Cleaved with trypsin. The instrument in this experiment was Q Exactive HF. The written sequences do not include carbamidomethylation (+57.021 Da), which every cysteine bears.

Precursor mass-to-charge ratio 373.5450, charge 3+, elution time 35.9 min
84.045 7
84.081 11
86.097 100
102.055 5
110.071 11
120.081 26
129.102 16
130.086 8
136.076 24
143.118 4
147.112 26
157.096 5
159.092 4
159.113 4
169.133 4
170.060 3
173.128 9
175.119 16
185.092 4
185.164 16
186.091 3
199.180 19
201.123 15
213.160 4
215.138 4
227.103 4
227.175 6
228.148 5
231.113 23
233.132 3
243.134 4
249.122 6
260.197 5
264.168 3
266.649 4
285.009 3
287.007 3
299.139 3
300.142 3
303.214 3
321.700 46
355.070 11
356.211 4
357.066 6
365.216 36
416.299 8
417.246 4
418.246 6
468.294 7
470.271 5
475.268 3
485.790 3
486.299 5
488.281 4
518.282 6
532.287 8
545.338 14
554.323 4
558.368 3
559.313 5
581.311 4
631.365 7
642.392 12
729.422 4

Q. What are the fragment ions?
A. imm(E-H2O) 84.045, imm(K-NH3) 84.081, imm(L/I) 86.097, a1 102.055, imm(F) 120.081, int SP-CO 157.096, int IS-CO 173.128, y1 175.119, int SP 185.092, int IS 201.123, int EI-CO 215.138, int PE 227.103, int EI 243.134, a2 249.122, y4-H2O 2+ 264.168, y2 303.214, y5 2+ 321.700, y6-H2O 2+ 356.211, y6 2+ 365.216, y3 416.299, y4 545.338, y5 642.392, y6 729.422

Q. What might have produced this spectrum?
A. EFISPEIKR
Estimated probability: 99%